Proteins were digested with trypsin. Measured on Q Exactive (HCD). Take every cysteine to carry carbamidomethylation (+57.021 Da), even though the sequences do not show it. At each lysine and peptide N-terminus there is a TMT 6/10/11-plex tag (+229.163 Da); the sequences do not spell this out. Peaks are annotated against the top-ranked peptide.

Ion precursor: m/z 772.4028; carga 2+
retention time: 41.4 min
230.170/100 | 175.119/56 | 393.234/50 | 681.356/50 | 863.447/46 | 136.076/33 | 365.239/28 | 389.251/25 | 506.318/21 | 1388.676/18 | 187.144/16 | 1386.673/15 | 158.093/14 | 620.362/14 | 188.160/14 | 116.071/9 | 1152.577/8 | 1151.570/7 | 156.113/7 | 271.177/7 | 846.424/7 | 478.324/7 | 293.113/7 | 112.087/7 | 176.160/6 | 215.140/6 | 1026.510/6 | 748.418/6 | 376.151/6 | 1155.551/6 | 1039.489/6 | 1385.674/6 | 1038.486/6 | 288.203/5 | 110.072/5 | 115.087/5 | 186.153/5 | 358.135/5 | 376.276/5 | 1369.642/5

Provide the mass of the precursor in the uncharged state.
Multiplying (m/z − 1.00728) by 2 gives a neutral mass of 1542.791 Da.

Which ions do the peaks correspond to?
175.119 = y1 | 288.203 = y2 | 389.251 = y3 | 681.356 = y5 | 1038.486 = y8 | 1151.570 = y9 | 393.234 = b1 | 506.318 = b2 | 620.362 = b3 | 748.418 = b4 | 863.447 = b5 | 1026.510 = b6 | 1155.551 = b7 | 158.093 = y1-NH3 | 271.177 = y2-NH3 | 846.424 = b5-NH3 | 365.239 = a1 | 478.324 = a2 | 187.144 = internal TL-CO | 215.140 = internal TL | 293.113 = internal YE | 358.135 = internal NQD | 112.087 = imm R-NH3 | 136.076 = imm Y | 230.170 = tag ion | 1039.489 = y8 M+1 | 1152.577 = y9 M+1

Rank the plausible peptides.
* YLNQDYETLR - very strong, 99%

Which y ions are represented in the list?
y1, y2, y3, y5, y8 and y9.